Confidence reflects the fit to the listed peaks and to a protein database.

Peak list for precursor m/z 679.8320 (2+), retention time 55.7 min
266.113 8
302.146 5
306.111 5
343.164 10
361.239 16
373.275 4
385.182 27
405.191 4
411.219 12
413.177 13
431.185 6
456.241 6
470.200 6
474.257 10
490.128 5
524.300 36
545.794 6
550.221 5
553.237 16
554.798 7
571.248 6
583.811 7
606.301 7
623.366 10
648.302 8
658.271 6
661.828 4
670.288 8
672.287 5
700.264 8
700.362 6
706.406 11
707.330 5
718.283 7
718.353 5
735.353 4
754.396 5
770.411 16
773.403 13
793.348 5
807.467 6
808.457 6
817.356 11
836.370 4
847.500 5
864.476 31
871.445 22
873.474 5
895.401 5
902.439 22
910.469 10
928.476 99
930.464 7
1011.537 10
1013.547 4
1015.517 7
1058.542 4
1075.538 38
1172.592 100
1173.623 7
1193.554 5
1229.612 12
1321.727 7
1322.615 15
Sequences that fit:
* EGPFGTM[+15.9949]VYTIK (near certain, 99%)
Formula: C62H95N13O19S | Precursor mass error: -6.9 ppm | Intensity explained: 62% | Source protein: Metalloproteinase inhibitor 3 (TIMP3, P79121) | Position in protein: 54-65 | Taxon: Bos taurus | Neutral mass: 1357.649 Da
Identified fragments: b3-H2O = 266.113; internal GPF = 302.146; internal GTM[+15.9949] = 306.111; y3 = 361.239; b4-H2O = 413.177; b4 = 431.185; b5-H2O = 470.200; y4 = 524.300; b6-H2O = 571.248; y11-H2O++ = 606.301; y5 = 623.366; b7-CH4SO = 672.287; y6-CH4SO = 706.406; b7-H2O = 718.283; y6 = 770.411; b8-H2O = 817.356; y8-CH4SO = 864.476; y7 = 871.445; y8-H2O = 910.469; y8 = 928.476; y9-CH4SO = 1011.537; y9 = 1075.538; y10 = 1172.592; y11 = 1229.612

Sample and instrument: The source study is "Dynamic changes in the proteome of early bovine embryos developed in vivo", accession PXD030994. organism=Bos taurus. The sample: strain: Holstein (donor dams); material: pooled embryos; setting: developed in vivo; time: 8-12 cell stage. The digest was prepared with trypsin. Instrument used: timsTOF Pro.